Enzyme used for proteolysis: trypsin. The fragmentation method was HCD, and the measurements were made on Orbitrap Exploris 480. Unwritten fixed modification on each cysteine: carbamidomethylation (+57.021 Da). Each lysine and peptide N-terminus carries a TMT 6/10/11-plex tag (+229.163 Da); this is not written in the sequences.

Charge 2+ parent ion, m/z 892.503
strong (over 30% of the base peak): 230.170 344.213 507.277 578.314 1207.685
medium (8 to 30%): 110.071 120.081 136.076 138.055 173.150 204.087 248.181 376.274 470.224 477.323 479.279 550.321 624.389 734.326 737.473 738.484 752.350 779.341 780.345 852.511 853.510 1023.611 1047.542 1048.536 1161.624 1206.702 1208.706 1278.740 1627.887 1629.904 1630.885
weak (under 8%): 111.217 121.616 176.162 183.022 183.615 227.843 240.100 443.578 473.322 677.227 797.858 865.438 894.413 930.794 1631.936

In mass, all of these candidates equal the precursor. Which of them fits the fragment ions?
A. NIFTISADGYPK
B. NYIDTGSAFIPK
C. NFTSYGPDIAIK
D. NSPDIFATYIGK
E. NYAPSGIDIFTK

The answer is NYAPSGIDIFTK, option E. Count the b and y ions that match: 3 for A, 4 for B, 2 for C, 2 for D and 10 for E.

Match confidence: near certain, 99%
Peak identities: 120.081 imm. F, 136.076 imm. Y, 230.170 whole tag, 344.213 b1, 376.274 y1, 470.224 internal PSGID, 477.323 y2, 479.279 a2, 507.277 b2, 550.321 a3, 578.314 b3, 624.389 y3, 737.473 y4, 852.511 y5, 1047.542 b8, 1206.702 y9